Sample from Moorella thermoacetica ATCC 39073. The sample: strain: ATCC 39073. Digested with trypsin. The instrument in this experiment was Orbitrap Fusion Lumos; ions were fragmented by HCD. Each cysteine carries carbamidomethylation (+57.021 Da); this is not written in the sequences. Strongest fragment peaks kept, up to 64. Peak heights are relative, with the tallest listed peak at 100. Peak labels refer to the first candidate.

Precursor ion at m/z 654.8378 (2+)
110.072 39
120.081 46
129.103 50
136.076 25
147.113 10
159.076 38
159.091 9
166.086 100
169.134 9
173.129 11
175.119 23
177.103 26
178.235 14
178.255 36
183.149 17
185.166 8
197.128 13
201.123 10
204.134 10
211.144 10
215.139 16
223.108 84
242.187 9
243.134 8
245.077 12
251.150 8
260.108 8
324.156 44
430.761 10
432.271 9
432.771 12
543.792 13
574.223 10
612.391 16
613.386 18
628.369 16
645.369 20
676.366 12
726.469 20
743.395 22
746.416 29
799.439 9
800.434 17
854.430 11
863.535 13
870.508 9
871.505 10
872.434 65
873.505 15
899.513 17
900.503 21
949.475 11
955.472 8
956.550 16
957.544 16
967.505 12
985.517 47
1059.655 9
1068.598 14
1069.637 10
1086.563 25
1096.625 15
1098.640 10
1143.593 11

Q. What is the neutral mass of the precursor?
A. By the relation M = (m/z − 1.00728) × 2, M is 1307.661 Da.

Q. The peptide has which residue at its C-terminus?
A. Residue: phenylalanine (F).

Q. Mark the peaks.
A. 120.081 [F immonium], 166.086 [y(1)], 223.108 [y(2)], 242.187 [b(2)], 324.156 [y(3)], 543.792 [b(10)²⁺], 628.369 [b(6)], 743.395 [b(7)], 854.430 [b(8)-H2O], 872.434 [b(8)], 967.505 [b(9)-H2O], 985.517 [b(9)], 1086.563 [b(10)], 1143.593 [b(11)]

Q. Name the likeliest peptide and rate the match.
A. LKGETVDEITGF
How sure: 0.98

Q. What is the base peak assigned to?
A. Identity of m/z 166.086: y(1) - the last residue (F), charge 1+.

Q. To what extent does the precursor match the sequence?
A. Theory gives m/z 654.8377; the error is then +0.1 ppm.